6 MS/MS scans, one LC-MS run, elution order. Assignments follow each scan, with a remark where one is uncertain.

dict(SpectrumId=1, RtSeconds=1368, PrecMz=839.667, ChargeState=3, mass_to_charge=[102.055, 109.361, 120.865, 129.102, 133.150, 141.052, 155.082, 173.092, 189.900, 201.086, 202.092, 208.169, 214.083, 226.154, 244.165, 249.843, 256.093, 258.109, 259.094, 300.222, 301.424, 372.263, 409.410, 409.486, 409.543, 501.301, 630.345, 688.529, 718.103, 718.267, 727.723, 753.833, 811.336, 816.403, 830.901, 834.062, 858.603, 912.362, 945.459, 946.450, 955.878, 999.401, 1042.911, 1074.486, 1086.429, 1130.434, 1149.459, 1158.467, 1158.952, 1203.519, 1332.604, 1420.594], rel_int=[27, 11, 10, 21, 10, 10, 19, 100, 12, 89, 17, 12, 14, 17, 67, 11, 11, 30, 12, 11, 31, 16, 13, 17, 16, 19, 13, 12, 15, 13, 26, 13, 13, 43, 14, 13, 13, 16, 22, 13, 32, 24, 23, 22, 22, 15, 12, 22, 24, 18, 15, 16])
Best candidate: AEGSSSSSSDDSSEEEEGEEEKPK at M+1
Confidence: secure
Bond coverage: 18 of 23
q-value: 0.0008
Observed mass: 2515.979 Da (M+1 peak)
Marked peaks: 244.165 -> y(2) +PK, 372.263 -> y(3) +K, 501.301 -> y(4) +E, 630.345 -> y(5) +E, 816.403 -> y(7) +GE, 945.459 -> y(8) +E, 1074.486 -> y(9) +E, 1203.519 -> y(10) +E, 1332.604 -> y(11) +E, 753.833 -> y(13)^2 +SS, 811.336 -> y(14)^2 +D, 912.362 -> y(16)^2 +SD, 955.878 -> y(17)^2 +S, 999.401 -> y(18)^2 +S, 1042.911 -> y(19)^2 +S, 1086.429 -> y(20)^2 +S, 1158.467 -> y(22)^2 +GS, 201.086 -> b(2) +AE, 258.109 -> b(3) +G, 129.102 -> y(1)-18, 226.154 -> y(2)-18, 1149.459 -> y(22)-18^2, 173.092 -> a(2), 259.094 -> int(EE), 102.055 -> E immonium, 202.092 -> b(2) M+1

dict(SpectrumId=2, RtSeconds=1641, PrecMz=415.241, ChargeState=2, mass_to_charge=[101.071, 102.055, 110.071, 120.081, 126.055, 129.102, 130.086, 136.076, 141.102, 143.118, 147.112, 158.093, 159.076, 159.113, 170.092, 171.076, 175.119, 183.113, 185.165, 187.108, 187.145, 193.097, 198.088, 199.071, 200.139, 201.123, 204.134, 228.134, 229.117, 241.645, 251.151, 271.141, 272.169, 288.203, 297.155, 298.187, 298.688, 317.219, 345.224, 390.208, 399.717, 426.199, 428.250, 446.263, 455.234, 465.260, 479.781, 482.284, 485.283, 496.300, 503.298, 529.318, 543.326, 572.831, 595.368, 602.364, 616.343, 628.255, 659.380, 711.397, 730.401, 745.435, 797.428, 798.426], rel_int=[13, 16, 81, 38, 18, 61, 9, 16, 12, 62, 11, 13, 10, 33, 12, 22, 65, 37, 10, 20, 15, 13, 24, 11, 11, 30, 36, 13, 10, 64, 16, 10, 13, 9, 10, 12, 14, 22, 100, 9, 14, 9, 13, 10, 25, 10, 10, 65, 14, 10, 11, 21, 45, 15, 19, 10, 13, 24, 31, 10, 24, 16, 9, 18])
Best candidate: unassigned
Observed mass: 828.467 Da

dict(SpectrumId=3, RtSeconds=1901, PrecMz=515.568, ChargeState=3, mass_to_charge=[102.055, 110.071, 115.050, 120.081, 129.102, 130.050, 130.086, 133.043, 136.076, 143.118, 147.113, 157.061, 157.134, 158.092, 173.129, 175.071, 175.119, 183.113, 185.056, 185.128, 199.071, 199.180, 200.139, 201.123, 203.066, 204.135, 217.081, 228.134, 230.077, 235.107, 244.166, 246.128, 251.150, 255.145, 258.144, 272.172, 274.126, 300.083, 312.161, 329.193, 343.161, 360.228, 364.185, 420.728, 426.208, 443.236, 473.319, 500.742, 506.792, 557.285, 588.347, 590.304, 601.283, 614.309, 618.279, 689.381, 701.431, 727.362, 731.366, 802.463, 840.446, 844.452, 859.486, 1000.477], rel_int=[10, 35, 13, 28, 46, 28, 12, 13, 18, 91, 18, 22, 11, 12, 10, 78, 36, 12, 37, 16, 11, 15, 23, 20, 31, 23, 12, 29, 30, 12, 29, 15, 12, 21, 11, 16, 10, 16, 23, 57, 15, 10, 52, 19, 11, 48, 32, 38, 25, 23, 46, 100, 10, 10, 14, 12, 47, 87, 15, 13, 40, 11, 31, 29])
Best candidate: no reliable match
Observed mass: 1543.682 Da

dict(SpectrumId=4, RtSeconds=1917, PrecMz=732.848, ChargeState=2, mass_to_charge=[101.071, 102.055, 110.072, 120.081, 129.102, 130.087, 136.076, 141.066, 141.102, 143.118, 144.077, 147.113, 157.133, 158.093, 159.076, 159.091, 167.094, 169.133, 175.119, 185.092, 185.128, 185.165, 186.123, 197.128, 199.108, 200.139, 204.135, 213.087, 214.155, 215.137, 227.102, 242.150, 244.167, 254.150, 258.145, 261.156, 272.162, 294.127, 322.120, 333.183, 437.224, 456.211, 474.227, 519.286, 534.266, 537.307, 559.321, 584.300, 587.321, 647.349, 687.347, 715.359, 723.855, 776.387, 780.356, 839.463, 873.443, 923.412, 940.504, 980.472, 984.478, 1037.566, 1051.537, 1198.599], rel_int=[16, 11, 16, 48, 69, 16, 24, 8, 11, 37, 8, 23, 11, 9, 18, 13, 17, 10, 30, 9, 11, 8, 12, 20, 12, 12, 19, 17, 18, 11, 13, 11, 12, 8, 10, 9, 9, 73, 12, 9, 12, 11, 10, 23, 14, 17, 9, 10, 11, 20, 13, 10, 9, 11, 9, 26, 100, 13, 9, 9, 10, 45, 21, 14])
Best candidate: QLENSLNE[+57.0215]FGEK
Confidence: outside chance
Observed mass: 1463.681 Da
Marked peaks: 147.113 -> y(1) +K, 333.183 -> y(3) +GE, 780.356 -> y(6) +NE[+57.0215]F, 980.472 -> y(8) +SL, 242.150 -> b(2) +QL, 129.102 -> y(1)-18, 130.087 -> y(1)-17, 258.145 -> y(2)-18, 101.071 -> a(1), 214.155 -> a(2), 723.855 -> prec-18^2, 102.055 -> E immonium, 120.081 -> F immonium

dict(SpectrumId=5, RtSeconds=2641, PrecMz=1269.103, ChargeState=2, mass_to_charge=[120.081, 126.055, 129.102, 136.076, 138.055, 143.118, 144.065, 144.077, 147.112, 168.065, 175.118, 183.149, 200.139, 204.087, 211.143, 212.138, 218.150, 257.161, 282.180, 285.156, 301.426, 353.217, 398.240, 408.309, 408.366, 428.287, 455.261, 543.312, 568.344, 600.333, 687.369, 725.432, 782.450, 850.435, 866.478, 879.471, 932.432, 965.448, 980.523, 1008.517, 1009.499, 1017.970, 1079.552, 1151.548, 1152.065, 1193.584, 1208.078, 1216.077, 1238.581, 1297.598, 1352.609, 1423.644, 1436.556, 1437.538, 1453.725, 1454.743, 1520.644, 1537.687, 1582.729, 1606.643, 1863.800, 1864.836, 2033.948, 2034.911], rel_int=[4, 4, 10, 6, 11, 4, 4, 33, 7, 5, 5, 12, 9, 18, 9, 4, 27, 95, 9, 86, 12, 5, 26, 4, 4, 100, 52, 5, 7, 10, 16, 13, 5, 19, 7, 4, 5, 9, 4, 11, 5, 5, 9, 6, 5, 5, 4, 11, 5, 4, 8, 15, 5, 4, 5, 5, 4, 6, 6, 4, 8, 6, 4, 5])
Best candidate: RGLLGIGM[+15.9949]WNANC[+57.0215]LDYSGDPIAK
Confidence: probable
Bond coverage: 12 of 22
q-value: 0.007
Observed mass: 2536.191 Da
Marked peaks: 147.112 -> y(1) +K, 218.150 -> y(2) +A, 428.287 -> y(4) +PI, 543.312 -> y(5) +D, 600.333 -> y(6) +G, 687.369 -> y(7) +S, 850.435 -> y(8) +Y, 965.448 -> y(9) +D, 1238.581 -> y(11) +C[+57.0215]L, 1352.609 -> y(12) +N, 1423.644 -> y(13) +A, 1537.687 -> y(14) +N, 129.102 -> y(1)-18, 200.139 -> y(2)-18, 1520.644 -> y(14)-17, 1151.548 -> b(21)-18^2, 282.180 -> int(PIA), 136.076 -> Y immonium

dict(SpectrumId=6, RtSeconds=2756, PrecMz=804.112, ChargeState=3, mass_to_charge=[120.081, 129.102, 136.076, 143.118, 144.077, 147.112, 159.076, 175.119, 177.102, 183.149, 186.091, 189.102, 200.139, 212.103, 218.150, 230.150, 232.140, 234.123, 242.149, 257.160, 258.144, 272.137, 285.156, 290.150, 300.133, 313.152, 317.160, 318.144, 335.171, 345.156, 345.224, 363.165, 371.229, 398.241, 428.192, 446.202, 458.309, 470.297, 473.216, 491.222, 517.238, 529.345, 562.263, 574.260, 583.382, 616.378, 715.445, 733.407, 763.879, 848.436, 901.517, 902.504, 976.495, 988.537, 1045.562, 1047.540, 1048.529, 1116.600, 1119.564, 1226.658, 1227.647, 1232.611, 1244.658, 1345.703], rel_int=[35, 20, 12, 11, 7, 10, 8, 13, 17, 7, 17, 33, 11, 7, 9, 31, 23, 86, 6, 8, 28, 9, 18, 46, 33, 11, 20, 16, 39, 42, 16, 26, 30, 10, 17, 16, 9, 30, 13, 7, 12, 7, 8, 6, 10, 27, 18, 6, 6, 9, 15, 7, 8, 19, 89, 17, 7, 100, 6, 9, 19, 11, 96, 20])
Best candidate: [+57.0215]-SLLVIPNTLAVNAAQDSTDLVAK
Confidence: outside chance
Observed mass: 2409.314 Da
Marked peaks: 147.112 -> y(1) +K, 218.150 -> y(2) +A, 733.407 -> y(7), 848.436 -> y(8) +D, 976.495 -> y(9) +Q, 1047.540 -> y(10) +A, 1232.611 -> y(12) +NA, 258.144 -> b(2) +[+57.0215]-SL, 371.229 -> b(3) +L, 470.297 -> b(4) +V, 583.382 -> b(5) +I, 129.102 -> y(1)-18, 200.139 -> y(2)-18, 230.150 -> a(2)

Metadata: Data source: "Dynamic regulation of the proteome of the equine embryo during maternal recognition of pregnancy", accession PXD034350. organism=Equus caballus. The study examines how the proteome and transcriptome of the equine embryo change during maternal recognition of pregnancy. Embryos were collected by uterine flushing from mares on days 10 to 13 after ovulation, and proteins were compared mainly between small (≤5 mm) and large (≥7 mm) embryos. Conditions of this sample: material: embryo (conceptus). For digestion, trypsin was used. Fragmentation by HCD; spectra measured on Q Exactive HF.